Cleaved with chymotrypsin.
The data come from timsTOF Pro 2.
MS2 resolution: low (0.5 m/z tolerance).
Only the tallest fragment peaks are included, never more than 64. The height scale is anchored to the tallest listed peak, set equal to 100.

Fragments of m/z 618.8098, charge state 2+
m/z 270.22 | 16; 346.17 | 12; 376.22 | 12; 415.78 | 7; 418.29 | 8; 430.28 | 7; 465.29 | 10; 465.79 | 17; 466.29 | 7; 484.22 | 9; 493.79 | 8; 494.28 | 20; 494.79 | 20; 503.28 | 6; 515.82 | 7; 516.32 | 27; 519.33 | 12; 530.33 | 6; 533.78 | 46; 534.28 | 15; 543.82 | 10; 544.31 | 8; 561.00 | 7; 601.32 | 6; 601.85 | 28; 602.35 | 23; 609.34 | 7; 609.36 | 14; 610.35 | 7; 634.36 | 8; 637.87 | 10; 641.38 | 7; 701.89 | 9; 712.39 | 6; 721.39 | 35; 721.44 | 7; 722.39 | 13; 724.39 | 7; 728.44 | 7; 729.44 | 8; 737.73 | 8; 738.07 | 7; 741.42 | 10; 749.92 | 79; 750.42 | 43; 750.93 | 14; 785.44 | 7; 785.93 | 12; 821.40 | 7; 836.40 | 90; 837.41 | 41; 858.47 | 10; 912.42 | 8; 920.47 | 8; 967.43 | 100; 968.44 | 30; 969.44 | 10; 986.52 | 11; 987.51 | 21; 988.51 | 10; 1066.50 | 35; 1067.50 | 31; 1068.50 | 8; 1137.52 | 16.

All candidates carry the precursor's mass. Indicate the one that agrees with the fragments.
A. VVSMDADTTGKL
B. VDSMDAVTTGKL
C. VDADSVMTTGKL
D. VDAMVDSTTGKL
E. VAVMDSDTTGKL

E (VAVMDSDTTGKL). Matches (b and y ions) = 5 for A, 4 for B, 6 for C, 6 for D and 13 for E.

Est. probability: 99%
Peak labels:
b3 270.22
y4 418.29
y9²⁺ 484.22
b5 516.32
y5 519.33
y10²⁺ 533.78
y6 634.36
y7 721.39
y8 836.40
y8+i 837.41
b9 920.47
y9 967.43
y9+i 968.44
y10 1066.50
y11 1137.52